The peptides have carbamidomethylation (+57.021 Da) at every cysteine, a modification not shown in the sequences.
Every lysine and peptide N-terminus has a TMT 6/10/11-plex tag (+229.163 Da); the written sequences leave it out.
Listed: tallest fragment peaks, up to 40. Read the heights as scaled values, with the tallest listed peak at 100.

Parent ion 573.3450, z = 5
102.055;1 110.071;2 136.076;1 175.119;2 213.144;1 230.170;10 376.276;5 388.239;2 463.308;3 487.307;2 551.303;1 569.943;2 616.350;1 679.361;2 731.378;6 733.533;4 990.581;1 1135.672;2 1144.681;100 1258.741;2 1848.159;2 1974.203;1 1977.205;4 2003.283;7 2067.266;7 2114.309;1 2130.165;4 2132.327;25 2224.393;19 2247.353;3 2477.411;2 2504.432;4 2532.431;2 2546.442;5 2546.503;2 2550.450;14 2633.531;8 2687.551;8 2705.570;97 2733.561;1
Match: TTAIQGISEKEKAEIEAK - 0.60; alternatively SLDWQIDVDLLNKMKK - 0.10
Different peptides fit this precursor.
Observed mass: 2861.689 Da
Identified fragments, assuming the first:
| m/z | ion |
|---|---|
| 376.276 | y1 |
| 2247.353 | y14 |
| 1974.203 | b12 |
| 1135.672 | b15-17^2 |
| 569.943 | precursor-17^5 |
| 102.055 | imm E |
| 230.170 | whole tag |

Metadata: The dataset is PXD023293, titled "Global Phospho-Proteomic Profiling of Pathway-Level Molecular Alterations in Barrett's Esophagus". Taxonomy: Homo sapiens. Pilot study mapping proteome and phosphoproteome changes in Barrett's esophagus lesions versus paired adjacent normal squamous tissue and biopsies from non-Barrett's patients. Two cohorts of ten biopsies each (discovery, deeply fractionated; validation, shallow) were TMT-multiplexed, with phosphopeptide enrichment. Sample details: material: esophageal biopsy; multiplexed: Barrett's esophagus, paired adjacent normal and non-Barrett's control biopsies. The proteins were cleaved with trypsin. The peptides were measured on Q Exactive HF-X. Where isotope peaks gave a fragment's charge, it was converted to its singly charged m/z.